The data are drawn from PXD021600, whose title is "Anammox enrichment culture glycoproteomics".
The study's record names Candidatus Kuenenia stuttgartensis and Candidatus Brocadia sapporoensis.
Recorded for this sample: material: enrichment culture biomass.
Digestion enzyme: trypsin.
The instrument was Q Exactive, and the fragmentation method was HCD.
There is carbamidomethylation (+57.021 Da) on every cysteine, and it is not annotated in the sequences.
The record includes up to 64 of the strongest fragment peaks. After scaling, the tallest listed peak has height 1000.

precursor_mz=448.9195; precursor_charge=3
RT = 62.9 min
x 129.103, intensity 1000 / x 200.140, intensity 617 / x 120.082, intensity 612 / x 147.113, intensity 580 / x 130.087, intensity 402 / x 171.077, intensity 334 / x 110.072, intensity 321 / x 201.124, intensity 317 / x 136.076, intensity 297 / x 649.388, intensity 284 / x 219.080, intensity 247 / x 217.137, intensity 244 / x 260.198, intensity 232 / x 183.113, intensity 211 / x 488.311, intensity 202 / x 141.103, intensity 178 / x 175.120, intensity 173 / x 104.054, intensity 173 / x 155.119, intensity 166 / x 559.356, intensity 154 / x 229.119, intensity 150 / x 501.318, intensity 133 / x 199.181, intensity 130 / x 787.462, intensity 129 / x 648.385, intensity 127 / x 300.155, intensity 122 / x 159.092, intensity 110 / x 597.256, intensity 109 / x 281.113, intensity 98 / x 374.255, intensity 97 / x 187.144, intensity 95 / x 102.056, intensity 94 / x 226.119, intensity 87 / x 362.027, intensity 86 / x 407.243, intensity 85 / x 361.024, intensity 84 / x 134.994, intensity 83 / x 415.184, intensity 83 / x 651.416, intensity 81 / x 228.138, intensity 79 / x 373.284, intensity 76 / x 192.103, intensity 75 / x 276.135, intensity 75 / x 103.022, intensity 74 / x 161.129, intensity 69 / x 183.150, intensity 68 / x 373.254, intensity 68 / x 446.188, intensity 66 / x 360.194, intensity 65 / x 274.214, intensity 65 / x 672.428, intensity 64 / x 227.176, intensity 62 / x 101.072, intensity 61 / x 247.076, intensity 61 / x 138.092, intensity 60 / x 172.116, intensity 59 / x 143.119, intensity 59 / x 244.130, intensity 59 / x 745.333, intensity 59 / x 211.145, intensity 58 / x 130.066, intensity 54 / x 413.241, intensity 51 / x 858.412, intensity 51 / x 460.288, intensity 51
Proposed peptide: NLSDKDLADIIK [firm]
Modified residues: none | Elemental formula: C58H101N15O21 | Mass error: +5.2 ppm | Cleavages seen: 8 of 11 | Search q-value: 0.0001 | Precursor neutral mass: 1343.737 Da | Order not fixed by the main ion series: N1-L2, S3-K5
Marked peaks: 129.103 y1-H2O, 200.140 a2, 147.113 y1, 130.087 y1-NH3, 260.198 y2, 488.311 y4, 559.356 y5, 787.462 y7, 300.155 int(DLA), 187.144 y3^2, 415.184 int(DLAD), 228.138 b2, 373.284 y3, 446.188 int(SDKD), 672.428 y6, 413.241 int(LADI)